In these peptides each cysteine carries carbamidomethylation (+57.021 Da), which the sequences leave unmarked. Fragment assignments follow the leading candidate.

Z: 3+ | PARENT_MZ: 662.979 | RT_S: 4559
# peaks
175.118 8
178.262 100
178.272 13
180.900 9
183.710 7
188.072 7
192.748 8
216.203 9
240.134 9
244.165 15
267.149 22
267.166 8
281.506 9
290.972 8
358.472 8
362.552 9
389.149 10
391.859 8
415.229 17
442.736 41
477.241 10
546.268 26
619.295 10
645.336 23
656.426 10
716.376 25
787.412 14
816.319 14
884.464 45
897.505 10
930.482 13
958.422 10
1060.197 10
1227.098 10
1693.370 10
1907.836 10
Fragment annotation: y2 at 244.165, y4 at 415.229, y5 at 546.268, y6 at 645.336, y7 at 716.376, y8 at 787.412, y9 at 884.464, y9²⁺ at 442.736, b7 at 816.319, y10-H2O²⁺ at 477.241, a2 at 267.149, int. PAA at 240.134
Likeliest peptide: FFDSFGDLSSPAAVMGNPK [high, 90%]
Modified residues: none; Cleavages seen: 8 of 18; Precursor neutral mass: 1985.915 Da

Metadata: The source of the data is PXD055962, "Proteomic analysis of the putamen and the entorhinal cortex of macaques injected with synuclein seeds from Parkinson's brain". Sample details: organism: Papio (baboon). Digestion enzyme: trypsin. MS2 spectra: HCD, acquired on Orbitrap Fusion Lumos.